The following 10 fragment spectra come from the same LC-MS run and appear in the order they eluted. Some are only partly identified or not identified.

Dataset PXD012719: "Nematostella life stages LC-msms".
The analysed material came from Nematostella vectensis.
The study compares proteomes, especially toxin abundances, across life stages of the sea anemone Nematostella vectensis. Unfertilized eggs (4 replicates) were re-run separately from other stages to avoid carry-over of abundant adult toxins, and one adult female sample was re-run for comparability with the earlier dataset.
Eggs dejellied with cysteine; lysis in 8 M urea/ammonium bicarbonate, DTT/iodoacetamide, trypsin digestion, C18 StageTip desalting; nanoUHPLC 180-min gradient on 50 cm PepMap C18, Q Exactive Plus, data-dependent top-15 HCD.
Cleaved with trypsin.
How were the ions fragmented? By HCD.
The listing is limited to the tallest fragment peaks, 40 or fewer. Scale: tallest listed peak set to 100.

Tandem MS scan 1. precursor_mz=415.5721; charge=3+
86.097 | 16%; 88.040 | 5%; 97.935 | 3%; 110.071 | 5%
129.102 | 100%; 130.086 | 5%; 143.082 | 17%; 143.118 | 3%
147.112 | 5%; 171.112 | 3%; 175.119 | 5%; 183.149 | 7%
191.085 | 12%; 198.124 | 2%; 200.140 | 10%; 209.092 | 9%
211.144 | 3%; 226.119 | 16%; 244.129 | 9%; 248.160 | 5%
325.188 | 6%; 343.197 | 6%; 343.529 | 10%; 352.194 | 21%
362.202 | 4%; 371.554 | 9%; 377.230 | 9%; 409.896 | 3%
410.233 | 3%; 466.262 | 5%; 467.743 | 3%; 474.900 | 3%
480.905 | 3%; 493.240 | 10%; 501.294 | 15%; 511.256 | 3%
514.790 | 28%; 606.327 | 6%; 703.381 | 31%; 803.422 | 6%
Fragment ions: 147.11 (y1+); 248.16 (y2+); 362.20 (y3+); 493.24 (y4+); 606.33 (y5+); 703.38 (y6+); 352.19 (y6++); 501.29 (y9++); 377.23 (y10+++); 244.13 (b2+); 343.20 (b3+); 129.10 (y1-H2O+); 130.09 (y1-NH3+); 226.12 (b2-H2O+); 325.19 (b3-H2O+); 88.04 (a1+); 409.90 (p-NH3+++); 86.10 (imm. L/I); 410.23 (p-NH3+++ M+1)
Likeliest peptide: N[Deamidated]KVAKPLMNTK
Match confidence: 0.99
Mass error: -1.1 ppm; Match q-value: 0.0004; Precursor neutral mass: 1243.694 Da; Order taken from the database: A4-K5

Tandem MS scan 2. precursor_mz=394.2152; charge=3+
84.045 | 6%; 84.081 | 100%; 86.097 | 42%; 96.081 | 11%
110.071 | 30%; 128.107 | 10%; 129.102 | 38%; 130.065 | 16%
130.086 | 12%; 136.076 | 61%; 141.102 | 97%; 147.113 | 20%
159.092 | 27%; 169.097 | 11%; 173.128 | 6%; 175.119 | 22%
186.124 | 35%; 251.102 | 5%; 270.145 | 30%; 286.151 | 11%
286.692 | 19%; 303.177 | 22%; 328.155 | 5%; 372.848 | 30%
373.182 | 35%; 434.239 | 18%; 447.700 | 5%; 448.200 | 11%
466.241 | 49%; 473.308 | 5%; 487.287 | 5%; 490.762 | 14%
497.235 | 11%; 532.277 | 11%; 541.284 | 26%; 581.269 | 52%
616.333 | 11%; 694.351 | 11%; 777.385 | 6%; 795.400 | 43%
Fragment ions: 175.12 (y1+); 303.18 (y2+); 466.24 (y3+); 581.27 (y4+); 694.35 (y5+); 795.40 (y6+); 490.76 (y7++); 541.28 (y8++); 487.29 (b4+); 286.15 (y2-NH3+); 777.39 (y6-H2O+); 532.28 (y8-H2O++); 173.13 (a2+); 84.05 (imm. Q-NH3); 86.10 (imm. L/I); 136.08 (imm. Y)
Likeliest peptide: VTK[Carbamidomethyl]TIDYQR
Match confidence: 0.90
Mass error: -0.9 ppm; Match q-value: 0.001; Precursor neutral mass: 1179.624 Da; Order taken from the database: none

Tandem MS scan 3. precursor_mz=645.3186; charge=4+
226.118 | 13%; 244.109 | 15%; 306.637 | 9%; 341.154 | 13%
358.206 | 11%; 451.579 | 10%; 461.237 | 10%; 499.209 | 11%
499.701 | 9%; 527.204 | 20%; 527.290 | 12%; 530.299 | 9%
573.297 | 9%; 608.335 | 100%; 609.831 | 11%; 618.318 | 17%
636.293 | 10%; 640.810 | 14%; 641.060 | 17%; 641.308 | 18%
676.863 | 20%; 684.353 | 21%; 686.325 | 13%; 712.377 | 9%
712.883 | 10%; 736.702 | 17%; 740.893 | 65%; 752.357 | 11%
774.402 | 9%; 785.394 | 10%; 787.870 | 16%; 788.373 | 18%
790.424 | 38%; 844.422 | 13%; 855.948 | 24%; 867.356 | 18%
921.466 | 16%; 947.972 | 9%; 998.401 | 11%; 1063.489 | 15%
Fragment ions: no ion series assigned
Likeliest peptide: unassigned
Precursor neutral mass: 2577.245 Da

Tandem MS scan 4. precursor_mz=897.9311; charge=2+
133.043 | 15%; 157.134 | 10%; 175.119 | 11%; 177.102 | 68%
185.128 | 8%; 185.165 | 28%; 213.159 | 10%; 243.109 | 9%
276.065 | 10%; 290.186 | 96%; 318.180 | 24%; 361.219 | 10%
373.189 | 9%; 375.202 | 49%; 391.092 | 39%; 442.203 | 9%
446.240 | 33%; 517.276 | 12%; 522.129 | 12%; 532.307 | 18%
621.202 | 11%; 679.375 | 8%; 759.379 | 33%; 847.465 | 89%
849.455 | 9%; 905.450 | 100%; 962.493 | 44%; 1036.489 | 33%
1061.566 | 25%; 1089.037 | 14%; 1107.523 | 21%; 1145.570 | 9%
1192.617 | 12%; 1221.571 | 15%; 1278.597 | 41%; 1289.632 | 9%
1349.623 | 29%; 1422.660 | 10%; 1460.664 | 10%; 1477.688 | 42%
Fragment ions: 175.12 (y1+); 361.22 (y3+); 905.45 (y8+); 1036.49 (y9+); 1107.52 (y10+); 1221.57 (y11+); 1278.60 (y12+); 1349.62 (y13+); 1477.69 (y15+); 318.18 (b2+); 375.20 (b3+); 446.24 (b4+); 517.28 (b5+); 759.38 (b8+); 1460.66 (y15-NH3+); 177.10 (a1+); 290.19 (a2+); 243.11 (internal AGN); 133.04 (imm. C(cam))
Likeliest peptide: [Carbamidomethyl]-FLGAAGNAMPTSC[Carbamidomethyl]VSVR
Match confidence: 0.65
Precursor neutral mass: 1793.848 Da

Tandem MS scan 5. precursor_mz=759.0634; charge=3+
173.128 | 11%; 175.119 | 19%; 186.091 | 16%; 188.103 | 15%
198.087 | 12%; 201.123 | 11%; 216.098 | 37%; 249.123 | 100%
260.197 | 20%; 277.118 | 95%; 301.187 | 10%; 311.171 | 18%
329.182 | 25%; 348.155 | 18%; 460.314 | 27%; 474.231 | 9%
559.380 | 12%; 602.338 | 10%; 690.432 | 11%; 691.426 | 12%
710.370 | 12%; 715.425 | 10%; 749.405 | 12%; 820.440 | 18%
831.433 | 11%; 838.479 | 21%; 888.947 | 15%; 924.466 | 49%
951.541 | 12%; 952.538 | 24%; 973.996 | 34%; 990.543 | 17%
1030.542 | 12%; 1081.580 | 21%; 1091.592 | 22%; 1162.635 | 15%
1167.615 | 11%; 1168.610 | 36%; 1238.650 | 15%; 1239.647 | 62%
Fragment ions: no ion series assigned
Likeliest peptide: unidentified
Precursor neutral mass: 2274.168 Da

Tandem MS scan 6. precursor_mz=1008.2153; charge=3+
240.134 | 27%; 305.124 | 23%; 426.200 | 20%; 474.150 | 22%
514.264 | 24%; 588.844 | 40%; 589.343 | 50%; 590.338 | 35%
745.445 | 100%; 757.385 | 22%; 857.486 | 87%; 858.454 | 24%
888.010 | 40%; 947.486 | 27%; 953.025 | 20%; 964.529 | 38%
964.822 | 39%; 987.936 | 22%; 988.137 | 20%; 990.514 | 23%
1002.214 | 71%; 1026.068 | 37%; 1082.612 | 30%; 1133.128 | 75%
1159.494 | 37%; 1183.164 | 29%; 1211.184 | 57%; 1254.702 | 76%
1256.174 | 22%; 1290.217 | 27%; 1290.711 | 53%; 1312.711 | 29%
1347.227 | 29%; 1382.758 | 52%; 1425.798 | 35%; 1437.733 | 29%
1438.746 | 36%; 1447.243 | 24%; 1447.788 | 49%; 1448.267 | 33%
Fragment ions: 588.84 (y11++); 745.45 (y14++); 888.01 (y17++); 1026.07 (y19++); 1082.61 (y20++); 1133.13 (y21++); 1211.18 (y23++); 1254.70 (y24++); 1290.22 (y25++); 1347.23 (y26++); 1382.76 (y27++); 514.26 (b5+); 757.39 (b8+); 1438.75 (y28-NH3++); 240.13 (b2-H2O+); 426.20 (b4-NH3+); 1002.21 (p-NH3+++); 589.34 (y11++ M+1); 1290.71 (y25++ M+1)
Likeliest peptide: KEANASGVTLFEGLDSILPPSRPSGLPLR via the M+1 peak
Match confidence: 0.90
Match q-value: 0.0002; Precursor neutral mass: 3021.624 Da (M+1 peak); Order taken from the database: K1-E2, G7-V8, F11-E12, G13-D15, S16-L18, P19-R29

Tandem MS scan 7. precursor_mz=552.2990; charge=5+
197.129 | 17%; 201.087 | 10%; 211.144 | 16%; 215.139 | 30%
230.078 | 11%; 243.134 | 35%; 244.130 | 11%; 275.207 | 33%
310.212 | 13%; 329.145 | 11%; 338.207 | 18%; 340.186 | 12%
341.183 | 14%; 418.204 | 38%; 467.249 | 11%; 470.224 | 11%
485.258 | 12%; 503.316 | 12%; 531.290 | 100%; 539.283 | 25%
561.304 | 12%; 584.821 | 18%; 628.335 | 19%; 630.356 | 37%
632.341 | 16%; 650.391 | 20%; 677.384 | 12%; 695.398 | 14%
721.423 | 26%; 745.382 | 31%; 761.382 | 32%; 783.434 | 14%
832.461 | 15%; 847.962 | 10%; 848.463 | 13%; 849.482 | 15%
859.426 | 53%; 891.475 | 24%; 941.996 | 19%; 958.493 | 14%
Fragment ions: 275.21 (y2+); 503.32 (y4+); 650.39 (y5+); 721.42 (y6+); 849.48 (y7+); 783.43 (y13++); 847.96 (y14++); 891.48 (y15++); 942.00 (y16++); 628.34 (y16+++); 561.30 (b5+); 632.34 (b6+); 761.38 (b7+); 832.46 (y7-NH3+); 958.49 (b9-NH3+); 244.13 (internal TAA); 341.18 (internal PTAA); 470.22 (internal PTAAE); 848.46 (y14++ M+1)
Likeliest peptide: YKPTAAEITSENVKEFVQAFLDKK via the M+1 peak
Match confidence: 0.99
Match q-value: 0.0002; Precursor neutral mass: 2756.459 Da (M+1 peak); Order taken from the database: Y1-A5, N12-V17, L21-D22

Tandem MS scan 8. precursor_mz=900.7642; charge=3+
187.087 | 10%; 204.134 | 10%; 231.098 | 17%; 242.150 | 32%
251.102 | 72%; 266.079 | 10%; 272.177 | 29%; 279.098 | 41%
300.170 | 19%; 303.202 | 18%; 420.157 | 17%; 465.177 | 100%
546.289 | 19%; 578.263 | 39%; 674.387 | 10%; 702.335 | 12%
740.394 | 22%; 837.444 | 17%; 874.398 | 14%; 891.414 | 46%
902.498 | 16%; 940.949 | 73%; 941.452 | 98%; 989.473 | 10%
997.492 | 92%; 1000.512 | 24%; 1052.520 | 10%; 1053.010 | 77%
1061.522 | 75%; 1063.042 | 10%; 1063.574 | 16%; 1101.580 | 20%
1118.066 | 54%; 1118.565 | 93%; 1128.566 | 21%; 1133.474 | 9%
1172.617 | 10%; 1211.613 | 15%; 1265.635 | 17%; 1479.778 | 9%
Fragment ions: 204.13 (y2+); 303.20 (y3+); 546.29 (y5+); 674.39 (y6+); 837.44 (y7+); 1000.51 (y8+); 1128.57 (y9+); 1265.64 (y10+); 891.41 (y14++); 940.95 (y15++); 997.49 (y16++); 1061.52 (y17++); 1118.07 (y18++); 279.10 (b2+); 465.18 (b3+); 578.26 (b4+); 1052.52 (y17-H2O++); 1053.01 (y17-NH3++); 251.10 (a2+); 242.15 (internal LQ); 272.18 (internal WL-CO); 300.17 (internal WL); 941.45 (y15++ M+1); 1118.57 (y18++ M+1)
Likeliest peptide: DYWLQIVC[Carbamidomethyl]ENLHQYYKDQVGK via the M+1 peak
Match confidence: 0.85
Precursor neutral mass: 2699.271 Da (M+1 peak); Order taken from the database: D1-Y2, C8-L11, D17-Q18, G20-K21

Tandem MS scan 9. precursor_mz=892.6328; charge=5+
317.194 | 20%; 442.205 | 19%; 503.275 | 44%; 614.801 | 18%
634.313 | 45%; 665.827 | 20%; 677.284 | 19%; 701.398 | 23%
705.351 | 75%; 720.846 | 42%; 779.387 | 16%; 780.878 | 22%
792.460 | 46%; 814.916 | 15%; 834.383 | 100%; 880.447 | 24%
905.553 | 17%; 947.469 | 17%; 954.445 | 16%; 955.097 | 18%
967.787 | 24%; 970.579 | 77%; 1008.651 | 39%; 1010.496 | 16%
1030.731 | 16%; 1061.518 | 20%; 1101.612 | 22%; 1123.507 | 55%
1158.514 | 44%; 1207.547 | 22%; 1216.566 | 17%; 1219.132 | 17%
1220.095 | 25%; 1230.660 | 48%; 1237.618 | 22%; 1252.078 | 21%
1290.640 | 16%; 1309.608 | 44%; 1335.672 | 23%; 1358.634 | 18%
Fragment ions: 701.40 (y6+); 614.80 (y10++); 954.45 (y23+++); 1123.51 (b10+); 1335.67 (b12+); 720.85 (y12-NH3++)
Likeliest peptide: AAEQAHLWSELVFLYEKYEEYDNAVQTMMQHPTVAWK via the M+3 peak
Match confidence: 0.40
Precursor neutral mass: 4458.128 Da (M+3 peak)

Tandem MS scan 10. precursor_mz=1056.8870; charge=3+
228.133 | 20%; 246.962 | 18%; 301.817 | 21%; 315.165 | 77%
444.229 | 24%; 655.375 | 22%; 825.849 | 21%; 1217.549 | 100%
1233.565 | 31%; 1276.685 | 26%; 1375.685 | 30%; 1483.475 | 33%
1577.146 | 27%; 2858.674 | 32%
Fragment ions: 1217.55 (y10+); 315.17 (b3+); 655.38 (b6+); 228.13 (internal NI)
Likeliest peptide: SNILQVLISVQGLILNDEPYFNEAGYEK via the M+2 peak
Match confidence: 0.60
Precursor neutral mass: 3167.639 Da (M+2 peak)